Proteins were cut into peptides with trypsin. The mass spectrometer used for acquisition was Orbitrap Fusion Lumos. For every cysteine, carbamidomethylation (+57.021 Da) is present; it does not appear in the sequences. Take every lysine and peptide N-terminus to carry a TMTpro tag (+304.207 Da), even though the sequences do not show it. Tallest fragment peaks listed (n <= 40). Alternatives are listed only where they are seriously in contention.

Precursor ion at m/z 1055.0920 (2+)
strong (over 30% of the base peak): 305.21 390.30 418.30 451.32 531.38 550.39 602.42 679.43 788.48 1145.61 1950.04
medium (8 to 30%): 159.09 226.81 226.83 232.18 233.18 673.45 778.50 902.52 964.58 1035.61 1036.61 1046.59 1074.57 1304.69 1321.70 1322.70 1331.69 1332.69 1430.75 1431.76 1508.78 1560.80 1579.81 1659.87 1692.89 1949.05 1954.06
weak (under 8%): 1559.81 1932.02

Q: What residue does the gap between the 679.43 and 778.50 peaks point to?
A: The match is valine (V): gap 99.07, residue mass 99.07.

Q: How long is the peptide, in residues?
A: Peptide length = 14 residues.

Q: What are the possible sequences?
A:
1. IIAADNGDAWVEVK (0.99)

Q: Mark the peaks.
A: 451.32: y1 +K, 550.39: y2 +V, 679.43: y3 +E, 778.50: y4 +V, 964.58: y5 +W, 1035.61: y6 +A, 1321.70: y9 +NGD, 418.30: b1 +I, 531.38: b2 +I, 602.42: b3 +A, 673.45: b4 +A, 788.48: b5 +D, 902.52: b6 +N, 1074.57: b8 +GD, 1145.61: b9 +A, 1331.69: b10 +W, 1430.75: b11 +V, 1559.81: b12 +E, 1560.80: y12-H2O, 390.30: a1, 159.09: imm. W, 305.21: cleaved tag, 1036.61: y6 iso1, 1322.70: y9 iso1, 1332.69: b10 iso1

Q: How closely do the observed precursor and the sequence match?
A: The expected m/z is 1055.0954, making the error -3.2 ppm.

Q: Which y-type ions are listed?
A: y1, y2, y3, y4, y5, y6 and y9.